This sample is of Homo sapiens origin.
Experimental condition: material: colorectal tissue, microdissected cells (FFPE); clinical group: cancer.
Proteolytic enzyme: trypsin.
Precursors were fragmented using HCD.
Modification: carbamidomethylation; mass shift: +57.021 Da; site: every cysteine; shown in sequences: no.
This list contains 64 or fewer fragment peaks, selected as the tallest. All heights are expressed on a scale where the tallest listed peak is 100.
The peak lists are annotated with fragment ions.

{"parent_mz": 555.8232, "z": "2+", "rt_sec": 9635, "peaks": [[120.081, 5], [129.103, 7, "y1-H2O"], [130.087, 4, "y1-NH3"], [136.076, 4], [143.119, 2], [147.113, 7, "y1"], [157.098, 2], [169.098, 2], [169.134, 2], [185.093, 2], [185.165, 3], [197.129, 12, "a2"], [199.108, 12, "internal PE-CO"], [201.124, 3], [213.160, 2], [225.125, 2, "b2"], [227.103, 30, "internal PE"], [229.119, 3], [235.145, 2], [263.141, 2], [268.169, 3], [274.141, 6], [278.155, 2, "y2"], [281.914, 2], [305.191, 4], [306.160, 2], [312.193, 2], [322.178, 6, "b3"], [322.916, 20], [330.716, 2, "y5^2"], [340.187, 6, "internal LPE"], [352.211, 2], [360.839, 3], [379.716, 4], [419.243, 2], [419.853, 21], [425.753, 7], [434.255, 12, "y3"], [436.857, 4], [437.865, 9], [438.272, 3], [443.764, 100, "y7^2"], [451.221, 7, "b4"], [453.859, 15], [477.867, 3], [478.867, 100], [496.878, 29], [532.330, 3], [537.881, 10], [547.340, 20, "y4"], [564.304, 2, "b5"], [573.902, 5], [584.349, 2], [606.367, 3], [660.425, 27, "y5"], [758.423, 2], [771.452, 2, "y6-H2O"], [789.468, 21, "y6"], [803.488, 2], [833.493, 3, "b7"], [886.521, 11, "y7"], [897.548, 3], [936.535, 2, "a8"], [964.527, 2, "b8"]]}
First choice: [-17.0265]-QLPELIRMK
How sure: confident
Next best: none close
Formula: C50H87N13O13S
Error: +4.6 ppm
Backbone bonds with an ion: 7 of 8
Precursor neutral mass: 1109.632 Da